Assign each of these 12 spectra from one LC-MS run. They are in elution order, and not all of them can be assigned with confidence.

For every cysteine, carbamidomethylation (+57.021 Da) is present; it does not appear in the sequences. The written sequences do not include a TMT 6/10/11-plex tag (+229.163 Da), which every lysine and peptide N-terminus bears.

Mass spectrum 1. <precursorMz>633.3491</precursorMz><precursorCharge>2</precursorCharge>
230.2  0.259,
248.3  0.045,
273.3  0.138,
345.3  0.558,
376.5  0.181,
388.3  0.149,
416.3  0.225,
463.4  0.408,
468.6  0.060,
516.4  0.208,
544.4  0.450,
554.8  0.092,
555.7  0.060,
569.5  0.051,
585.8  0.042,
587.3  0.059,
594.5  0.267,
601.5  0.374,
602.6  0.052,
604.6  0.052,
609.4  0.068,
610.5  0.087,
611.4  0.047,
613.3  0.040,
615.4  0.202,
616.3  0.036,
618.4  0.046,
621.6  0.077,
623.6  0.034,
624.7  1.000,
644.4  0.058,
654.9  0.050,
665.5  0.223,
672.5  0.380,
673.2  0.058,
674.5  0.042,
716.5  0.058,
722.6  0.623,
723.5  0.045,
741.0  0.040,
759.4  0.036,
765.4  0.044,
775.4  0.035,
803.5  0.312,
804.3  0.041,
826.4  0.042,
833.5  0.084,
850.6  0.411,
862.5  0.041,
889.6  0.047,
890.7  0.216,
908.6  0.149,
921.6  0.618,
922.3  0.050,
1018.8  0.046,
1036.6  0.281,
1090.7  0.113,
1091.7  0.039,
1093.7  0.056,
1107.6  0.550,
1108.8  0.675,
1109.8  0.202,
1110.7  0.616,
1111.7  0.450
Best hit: DAQGAMSK, confident
Peak identities: 345.3 [b1], 376.5 [y1], 388.3 [a2], 416.3 [b2], 463.4 [y2], 516.4 [a3], 544.4 [b3], 594.5 [y3], 601.5 [b4], 602.6 [b4 13C], 624.7 [p-H2O(2+)], 644.4 [a5], 665.5 [y4], 672.5 [b5], 722.6 [y5], 723.5 [y5 13C], 803.5 [b6], 833.5 [y6-NH3], 850.6 [y6], 862.5 [a7], 890.7 [b7], 921.6 [y7]

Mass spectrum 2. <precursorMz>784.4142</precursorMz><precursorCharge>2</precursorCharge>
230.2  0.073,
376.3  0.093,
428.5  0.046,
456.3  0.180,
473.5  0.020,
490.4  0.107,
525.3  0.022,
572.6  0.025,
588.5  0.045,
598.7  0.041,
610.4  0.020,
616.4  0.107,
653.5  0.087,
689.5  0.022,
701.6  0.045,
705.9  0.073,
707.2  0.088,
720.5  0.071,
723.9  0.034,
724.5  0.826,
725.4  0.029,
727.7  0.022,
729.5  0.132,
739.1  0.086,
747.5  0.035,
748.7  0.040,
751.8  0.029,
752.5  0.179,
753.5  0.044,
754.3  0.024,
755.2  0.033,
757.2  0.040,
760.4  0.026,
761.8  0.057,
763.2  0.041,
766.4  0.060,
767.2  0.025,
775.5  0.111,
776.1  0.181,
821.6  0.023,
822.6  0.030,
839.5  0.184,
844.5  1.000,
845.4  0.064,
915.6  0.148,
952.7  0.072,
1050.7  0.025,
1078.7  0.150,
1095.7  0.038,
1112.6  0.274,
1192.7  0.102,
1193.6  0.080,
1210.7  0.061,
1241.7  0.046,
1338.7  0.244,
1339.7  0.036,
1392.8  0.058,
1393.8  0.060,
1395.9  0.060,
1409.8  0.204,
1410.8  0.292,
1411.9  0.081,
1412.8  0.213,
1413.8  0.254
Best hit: PECLDAYNK, confident
Peak identities: 376.3 [y1], 428.5 [a2], 456.3 [b2], 473.5 [y2-NH3], 490.4 [y2], 588.5 [a3], 616.4 [b3], 653.5 [y3], 701.6 [a4], 724.5 [y4], 725.4 [y4 13C], 729.5 [b4], 775.5 [p-H2O(2+)], 821.6 [y5-H2O], 839.5 [y5], 844.5 [b5], 845.4 [b5 13C], 915.6 [b6], 952.7 [y6], 1050.7 [a7], 1078.7 [b7], 1095.7 [y7-NH3], 1112.6 [y7], 1192.7 [b8], 1193.6 [b8 13C], 1241.7 [y8]

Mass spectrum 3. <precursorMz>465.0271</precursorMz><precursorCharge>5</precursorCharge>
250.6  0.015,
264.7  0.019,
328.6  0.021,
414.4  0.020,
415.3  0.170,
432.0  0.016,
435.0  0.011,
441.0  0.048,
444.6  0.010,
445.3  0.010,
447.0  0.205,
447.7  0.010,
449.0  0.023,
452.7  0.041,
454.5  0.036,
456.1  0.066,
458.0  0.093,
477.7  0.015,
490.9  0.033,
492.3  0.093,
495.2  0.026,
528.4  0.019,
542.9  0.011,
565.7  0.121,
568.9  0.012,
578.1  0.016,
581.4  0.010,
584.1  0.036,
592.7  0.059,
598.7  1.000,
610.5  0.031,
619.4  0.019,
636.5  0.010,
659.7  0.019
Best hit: NALVSHLDGTTPVCEDIGR and a calcium ion in place of two protons (+37.947 Da), position not fixed by the fragments, tentative
Peak identities: 415.3 [b2], 492.3 [y8(2+)], 565.7 [y15(3+)], 598.7 [y16(3+)]

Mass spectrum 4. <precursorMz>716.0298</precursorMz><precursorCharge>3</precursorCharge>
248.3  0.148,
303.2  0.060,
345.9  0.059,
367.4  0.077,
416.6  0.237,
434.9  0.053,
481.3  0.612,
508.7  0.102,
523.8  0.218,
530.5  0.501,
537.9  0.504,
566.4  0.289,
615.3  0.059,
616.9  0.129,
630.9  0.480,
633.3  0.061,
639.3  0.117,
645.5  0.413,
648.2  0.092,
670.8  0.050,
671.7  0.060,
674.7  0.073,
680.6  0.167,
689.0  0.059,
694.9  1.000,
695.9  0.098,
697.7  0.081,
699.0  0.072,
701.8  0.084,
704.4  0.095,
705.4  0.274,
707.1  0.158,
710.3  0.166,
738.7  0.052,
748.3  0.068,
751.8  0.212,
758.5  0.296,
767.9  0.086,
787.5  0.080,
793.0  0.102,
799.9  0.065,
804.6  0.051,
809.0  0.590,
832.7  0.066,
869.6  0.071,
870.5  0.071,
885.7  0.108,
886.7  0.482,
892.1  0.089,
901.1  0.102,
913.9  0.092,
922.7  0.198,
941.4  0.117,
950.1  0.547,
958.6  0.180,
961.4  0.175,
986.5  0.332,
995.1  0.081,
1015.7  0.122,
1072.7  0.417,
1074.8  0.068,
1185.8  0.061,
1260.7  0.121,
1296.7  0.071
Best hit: HADSVAELGEQIDNLQR, carrying a sodium ion in place of a proton (+21.982 Da) at an undetermined site, fairly confident
Peak identities: 367.4 [b1], 481.3 [b7(2+)], 508.7 [y8(2+)], 530.5 [y4], 537.9 [b8(2+)], 566.4 [b9(2+)], 630.9 [b10(2+)], 645.5 [y5], 694.9 [b11(2+)], 710.3 [p-H2O(3+)], 751.8 [b12(2+)], 758.5 [y6], 804.6 [a6], 809.0 [b13(2+)], 832.7 [b6], 869.6 [y7-NH3], 886.7 [y7], 922.7 [b15(2+)], 986.5 [b16(2+)], 1015.7 [y8], 1072.7 [y9], 1074.8 [b8], 1185.8 [y10], 1260.7 [b10], 1296.7 [y11-H2O]

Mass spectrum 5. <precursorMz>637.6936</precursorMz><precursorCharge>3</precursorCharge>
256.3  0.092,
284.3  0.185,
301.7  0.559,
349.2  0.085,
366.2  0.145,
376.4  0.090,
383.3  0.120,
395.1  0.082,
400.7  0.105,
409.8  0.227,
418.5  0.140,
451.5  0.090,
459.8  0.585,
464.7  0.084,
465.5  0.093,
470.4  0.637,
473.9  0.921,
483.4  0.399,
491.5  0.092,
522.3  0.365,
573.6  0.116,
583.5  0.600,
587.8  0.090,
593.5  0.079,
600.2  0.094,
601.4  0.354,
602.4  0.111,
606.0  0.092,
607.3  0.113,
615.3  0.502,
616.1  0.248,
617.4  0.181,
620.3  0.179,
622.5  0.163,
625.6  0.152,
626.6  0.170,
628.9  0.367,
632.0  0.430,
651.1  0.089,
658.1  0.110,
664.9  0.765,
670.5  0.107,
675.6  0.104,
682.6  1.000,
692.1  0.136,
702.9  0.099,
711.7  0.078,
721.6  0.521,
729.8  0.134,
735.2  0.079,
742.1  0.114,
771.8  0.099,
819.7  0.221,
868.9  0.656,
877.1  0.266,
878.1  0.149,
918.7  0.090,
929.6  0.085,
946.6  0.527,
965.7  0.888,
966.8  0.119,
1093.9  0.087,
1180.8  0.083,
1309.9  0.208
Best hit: RTDESQPWVLPVVR, confident
Peak identities: 256.3 [y2-H2O], 301.7 [b3(2+)], 366.2 [b4(2+)], 409.8 [b5(2+)], 470.4 [y4], 473.9 [b6(2+)], 483.4 [y8(2+)], 522.3 [b7(2+)], 583.5 [y5], 615.3 [b8(2+)], 632.0 [p-H2O(3+)], 664.9 [b9(2+)], 682.6 [y6], 721.6 [b10(2+)], 819.7 [b12(2+)], 929.6 [b6-NH3], 946.6 [b6], 965.7 [y8], 966.8 [y8 13C], 1093.9 [y9], 1180.8 [y10], 1309.9 [y11]

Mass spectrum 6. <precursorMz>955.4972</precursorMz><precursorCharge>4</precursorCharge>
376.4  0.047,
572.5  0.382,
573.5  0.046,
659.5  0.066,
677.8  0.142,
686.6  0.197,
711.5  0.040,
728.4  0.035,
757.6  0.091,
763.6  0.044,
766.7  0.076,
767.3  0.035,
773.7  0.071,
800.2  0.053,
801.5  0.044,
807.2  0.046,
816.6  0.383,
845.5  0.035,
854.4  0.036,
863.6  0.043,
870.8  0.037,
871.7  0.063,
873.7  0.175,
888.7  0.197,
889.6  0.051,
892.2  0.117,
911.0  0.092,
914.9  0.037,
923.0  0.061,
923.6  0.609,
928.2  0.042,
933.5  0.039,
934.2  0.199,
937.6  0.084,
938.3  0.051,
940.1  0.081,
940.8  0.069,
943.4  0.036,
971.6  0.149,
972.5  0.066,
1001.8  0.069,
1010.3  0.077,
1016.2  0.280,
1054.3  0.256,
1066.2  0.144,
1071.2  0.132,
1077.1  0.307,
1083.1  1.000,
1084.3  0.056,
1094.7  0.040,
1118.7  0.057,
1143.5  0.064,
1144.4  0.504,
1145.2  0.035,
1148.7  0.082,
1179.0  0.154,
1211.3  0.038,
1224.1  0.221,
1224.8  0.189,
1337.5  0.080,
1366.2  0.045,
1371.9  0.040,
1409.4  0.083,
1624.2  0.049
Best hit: LYLGHN(+0.98)YVTAIRNQQEGVCPEGSIDNSPVK with an M+1 precursor, leaning / LYLGHNYVTAIRN(+0.98)QQEGVCPEGSIDNSPVK with an M+1 precursor, doubtful
Peak identities for the first candidate: 376.4 [y1], 572.5 [y3], 659.5 [y4], 686.6 [y11(2+)], 816.6 [b12(2+) or b19(3+)], 873.7 [b13(2+)], 888.7 [y6], 889.6 [y6 13C], 892.2 [b21(3+)], 911.0 [b22(3+)], 937.6 [b14(2+)], 940.1 [b23(3+)], 1016.2 [b25(3+)], 1054.3 [b26(3+)], 1066.2 [b16(2+)], 1077.1 [b27-H2O(3+)], 1083.1 [b27(3+)], 1144.4 [b18(2+)], 1224.1 [b19(2+)], 1337.5 [b21(2+)], 1409.4 [b23(2+)]

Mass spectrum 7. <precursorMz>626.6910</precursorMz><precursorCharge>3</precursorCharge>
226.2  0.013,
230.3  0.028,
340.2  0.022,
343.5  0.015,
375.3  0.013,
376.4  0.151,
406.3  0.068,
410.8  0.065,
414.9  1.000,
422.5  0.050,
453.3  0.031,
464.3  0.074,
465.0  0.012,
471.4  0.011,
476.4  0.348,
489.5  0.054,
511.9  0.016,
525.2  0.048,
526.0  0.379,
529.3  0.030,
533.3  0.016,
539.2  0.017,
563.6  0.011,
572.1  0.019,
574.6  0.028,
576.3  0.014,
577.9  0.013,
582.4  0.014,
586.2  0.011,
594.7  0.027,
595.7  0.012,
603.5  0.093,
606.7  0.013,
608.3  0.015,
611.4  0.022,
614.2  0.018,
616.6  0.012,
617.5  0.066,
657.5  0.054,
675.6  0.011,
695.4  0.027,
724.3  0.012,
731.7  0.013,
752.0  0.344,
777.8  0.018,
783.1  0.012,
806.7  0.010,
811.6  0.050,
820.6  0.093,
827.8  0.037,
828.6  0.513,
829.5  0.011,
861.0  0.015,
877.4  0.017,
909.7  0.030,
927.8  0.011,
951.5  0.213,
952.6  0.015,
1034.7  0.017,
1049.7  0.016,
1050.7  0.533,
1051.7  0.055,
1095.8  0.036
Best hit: EANIYMVPQNIK, confident
Peak identities: 376.4 [y1], 410.8 [b5(2+)], 414.9 [y5(2+)], 464.3 [y6(2+)], 476.4 [b6(2+)], 489.5 [y2], 526.0 [b7(2+)], 574.6 [b8(2+)], 603.5 [y3], 611.4 [y8(2+)], 657.5 [b4], 695.4 [b10(2+)], 752.0 [b11(2+)], 811.6 [y5-NH3], 820.6 [b5], 828.6 [y5], 829.5 [y5 13C], 951.5 [b6], 952.6 [b6 13C], 1050.7 [b7], 1051.7 [b7 13C]

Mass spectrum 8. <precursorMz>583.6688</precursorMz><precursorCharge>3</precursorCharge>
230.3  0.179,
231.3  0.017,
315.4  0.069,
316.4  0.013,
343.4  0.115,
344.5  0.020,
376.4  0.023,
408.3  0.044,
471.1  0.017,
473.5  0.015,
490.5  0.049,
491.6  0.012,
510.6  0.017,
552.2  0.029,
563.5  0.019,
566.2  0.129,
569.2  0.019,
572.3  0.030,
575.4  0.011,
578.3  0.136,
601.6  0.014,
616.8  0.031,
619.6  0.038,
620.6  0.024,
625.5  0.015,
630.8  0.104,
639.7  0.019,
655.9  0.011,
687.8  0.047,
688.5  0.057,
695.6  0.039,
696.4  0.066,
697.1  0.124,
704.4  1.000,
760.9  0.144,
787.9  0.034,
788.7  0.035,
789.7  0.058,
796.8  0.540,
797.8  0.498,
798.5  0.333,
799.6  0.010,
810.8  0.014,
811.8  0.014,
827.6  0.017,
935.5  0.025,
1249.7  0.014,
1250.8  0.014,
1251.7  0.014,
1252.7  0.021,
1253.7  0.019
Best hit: LPANALLGEENK, carrying a sodium ion in place of a proton (+21.982 Da) at an undetermined site, fairly confident
Peak identities: 315.4 [a1], 343.4 [b1], 376.4 [y1], 566.2 [b9(2+)], 619.6 [y3], 630.8 [b10(2+)], 687.8 [b11(2+)], 696.4 [b5], 704.4 [y11(2+)]

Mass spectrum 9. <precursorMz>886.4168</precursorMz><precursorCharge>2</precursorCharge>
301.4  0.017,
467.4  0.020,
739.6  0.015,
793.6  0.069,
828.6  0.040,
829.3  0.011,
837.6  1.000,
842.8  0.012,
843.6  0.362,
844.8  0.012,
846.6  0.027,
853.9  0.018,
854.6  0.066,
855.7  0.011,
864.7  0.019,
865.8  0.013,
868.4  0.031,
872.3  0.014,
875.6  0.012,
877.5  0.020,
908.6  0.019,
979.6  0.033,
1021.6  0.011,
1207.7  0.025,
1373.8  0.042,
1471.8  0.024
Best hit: APS(+79.97)WIDTGLSEMR, leaning
Peak identities: 301.4 [b1], 467.4 [b3-H3PO4], 793.6 [y7], 837.6 [p-H3PO4(2+)], 846.6 [b5-H2O], 979.6 [b6], 1207.7 [y10], 1373.8 [y12-H3PO4], 1471.8 [y12]

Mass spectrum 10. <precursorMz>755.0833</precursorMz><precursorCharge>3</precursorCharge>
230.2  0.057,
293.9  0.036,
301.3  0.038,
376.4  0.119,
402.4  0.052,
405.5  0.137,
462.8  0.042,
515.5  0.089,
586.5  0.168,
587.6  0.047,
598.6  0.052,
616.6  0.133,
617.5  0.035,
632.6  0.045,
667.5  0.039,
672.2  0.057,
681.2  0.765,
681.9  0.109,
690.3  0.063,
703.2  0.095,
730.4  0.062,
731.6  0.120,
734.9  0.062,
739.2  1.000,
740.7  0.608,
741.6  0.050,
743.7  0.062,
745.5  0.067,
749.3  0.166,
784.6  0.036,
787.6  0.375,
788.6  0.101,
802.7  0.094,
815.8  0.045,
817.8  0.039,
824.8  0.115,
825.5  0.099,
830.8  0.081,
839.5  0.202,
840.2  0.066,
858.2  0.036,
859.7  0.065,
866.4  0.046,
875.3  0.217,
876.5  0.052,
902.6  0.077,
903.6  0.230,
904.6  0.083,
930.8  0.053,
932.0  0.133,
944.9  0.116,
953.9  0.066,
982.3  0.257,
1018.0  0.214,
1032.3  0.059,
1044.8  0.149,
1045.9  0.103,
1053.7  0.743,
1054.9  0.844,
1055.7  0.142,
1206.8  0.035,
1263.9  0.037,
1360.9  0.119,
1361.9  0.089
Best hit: ATLTWTPPLEDGGSPIK, carrying a sodium ion in place of a proton (+21.982 Da) at an undetermined site, fairly confident
Peak identities: 293.9 [y3(2+)], 301.3 [b1], 376.4 [y1], 402.4 [b2], 515.5 [b3], 586.5 [y3], 587.6 [y3 13C], 598.6 [b4-H2O], 616.6 [b4], 617.5 [b4 13C], 632.6 [y10(2+)], 681.2 [y11(2+)], 731.6 [y12(2+)], 739.2 [b11(2+)], 749.3 [p-H2O(3+)], 784.6 [b5-H2O], 787.6 [y6], 788.6 [y6 13C], 802.7 [b5], 824.8 [y13(2+)], 830.8 [b14-H2O(2+)], 839.5 [b14(2+)], 875.3 [y14(2+)], 902.6 [y7], 903.6 [b6], 904.6 [b6 13C], 932.0 [y15(2+)], 944.9 [b16(2+)], 982.3 [y16(2+)], 1053.7 [y8], 1263.9 [y10], 1360.9 [y11]

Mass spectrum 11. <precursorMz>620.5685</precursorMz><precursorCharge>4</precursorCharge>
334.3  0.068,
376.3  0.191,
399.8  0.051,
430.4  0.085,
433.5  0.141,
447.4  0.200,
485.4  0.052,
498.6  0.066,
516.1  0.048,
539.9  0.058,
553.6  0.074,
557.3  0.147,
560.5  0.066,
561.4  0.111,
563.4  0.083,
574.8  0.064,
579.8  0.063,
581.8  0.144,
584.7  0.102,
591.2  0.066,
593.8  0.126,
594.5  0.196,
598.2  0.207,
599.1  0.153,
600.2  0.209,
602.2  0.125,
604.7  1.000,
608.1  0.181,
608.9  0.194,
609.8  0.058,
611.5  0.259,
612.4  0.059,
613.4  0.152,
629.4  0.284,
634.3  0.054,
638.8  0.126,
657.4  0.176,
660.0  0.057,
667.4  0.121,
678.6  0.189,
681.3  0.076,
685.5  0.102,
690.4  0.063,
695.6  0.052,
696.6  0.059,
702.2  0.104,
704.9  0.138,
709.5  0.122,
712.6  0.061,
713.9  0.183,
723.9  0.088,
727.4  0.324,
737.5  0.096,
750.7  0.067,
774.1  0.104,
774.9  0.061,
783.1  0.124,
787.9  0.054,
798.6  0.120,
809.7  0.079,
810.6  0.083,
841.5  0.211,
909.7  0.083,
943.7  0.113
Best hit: SLPASLVEPDFVM(+15.99)TDFAK and a calcium ion in place of two protons (+37.947 Da), position not fixed by the fragments, fairly confident
Peak identities: 376.3 [y1], 447.4 [y2], 594.5 [y3], 598.2 [b4], 638.8 [b10(2+)], 667.4 [b5-H2O], 685.5 [b5], 709.5 [y4], 712.6 [b11(2+)], 727.4 [y10(2+)], 798.6 [b6], 810.6 [y5], 841.5 [y12(2+)], 943.7 [b15(2+)]

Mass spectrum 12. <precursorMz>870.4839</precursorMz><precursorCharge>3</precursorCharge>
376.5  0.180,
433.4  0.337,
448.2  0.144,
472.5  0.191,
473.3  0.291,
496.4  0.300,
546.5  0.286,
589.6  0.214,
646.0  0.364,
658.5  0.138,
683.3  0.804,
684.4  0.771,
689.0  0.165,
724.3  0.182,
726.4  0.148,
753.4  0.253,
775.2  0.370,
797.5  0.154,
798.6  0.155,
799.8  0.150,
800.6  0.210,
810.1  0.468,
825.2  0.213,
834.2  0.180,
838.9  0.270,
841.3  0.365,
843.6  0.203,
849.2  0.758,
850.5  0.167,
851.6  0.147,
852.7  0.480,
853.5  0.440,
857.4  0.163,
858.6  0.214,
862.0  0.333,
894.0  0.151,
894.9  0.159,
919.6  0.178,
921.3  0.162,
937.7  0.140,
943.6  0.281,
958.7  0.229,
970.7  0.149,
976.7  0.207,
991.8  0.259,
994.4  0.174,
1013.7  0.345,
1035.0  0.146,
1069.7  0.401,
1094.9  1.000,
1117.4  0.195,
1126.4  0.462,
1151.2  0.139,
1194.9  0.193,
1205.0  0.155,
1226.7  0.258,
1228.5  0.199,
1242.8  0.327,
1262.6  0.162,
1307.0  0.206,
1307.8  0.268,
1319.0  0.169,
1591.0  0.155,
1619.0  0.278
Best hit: not identified

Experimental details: Taxon: Mus musculus. Sample details: strain: Diversity Outbred; material: heart; mixed in run: 10 mice of ages 6, 12 and 18 months, both sexes. Proteins were digested with trypsin. Recorded with CID fragmentation (instrument: Orbitrap Fusion). Low-resolution MS/MS; allow 0.5 m/z on fragment masses.